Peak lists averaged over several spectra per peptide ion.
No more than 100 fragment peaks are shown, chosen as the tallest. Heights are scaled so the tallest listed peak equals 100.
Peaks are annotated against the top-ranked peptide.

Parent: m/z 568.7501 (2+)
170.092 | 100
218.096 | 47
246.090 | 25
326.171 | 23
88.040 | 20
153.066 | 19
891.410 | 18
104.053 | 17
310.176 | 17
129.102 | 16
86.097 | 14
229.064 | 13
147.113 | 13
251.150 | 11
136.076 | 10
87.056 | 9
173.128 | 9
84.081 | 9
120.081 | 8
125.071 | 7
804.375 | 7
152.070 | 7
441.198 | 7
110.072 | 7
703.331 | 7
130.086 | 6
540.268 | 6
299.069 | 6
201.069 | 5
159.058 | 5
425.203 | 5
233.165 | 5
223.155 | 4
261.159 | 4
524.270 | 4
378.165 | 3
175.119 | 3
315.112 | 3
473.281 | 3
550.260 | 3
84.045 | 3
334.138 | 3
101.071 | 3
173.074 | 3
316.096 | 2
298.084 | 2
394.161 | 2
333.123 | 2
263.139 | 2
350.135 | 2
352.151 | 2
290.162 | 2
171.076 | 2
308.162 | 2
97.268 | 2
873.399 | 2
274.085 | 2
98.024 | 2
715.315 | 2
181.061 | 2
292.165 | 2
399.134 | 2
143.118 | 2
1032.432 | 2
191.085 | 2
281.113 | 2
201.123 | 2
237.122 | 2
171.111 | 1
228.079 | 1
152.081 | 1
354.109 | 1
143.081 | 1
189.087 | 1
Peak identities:
  84.081 imm K-NH3
  87.056 a1+
  88.040 imm D
  104.053 imm M
  129.102 y1-H2O+
  130.086 y1-NH3+
  136.076 imm Y
  147.113 y1+
  218.096 a2+
  228.079 b2-H2O+
  229.064 b2-NH3+
  246.090 b2+
  308.162 y2-H2O+
  315.112 b3-H2O+
  316.096 b3-NH3+
  326.171 y2+
  333.123 b3+
  334.138 internal STY-H2O
  352.151 internal STY
  378.165 internal YVD
  394.161 internal VDY[Oxidation]
  441.198 y3+
  540.268 y4+
  703.331 y5+
  804.375 y6+
  873.399 y7-H2O+
  891.410 y7+
Proposed peptides:
* NMSTYVDY[Oxidation]K 0.99
Elemental formula: C49H73N11O18S; Monoisotopic mass: 1135.4856 Da; Share of listed intensity explained: 49%; Bond coverage: 7 of 8; Order taken from the database: N1-M2

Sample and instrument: The sample originates from Escherichia coli. Fragmented using HCD.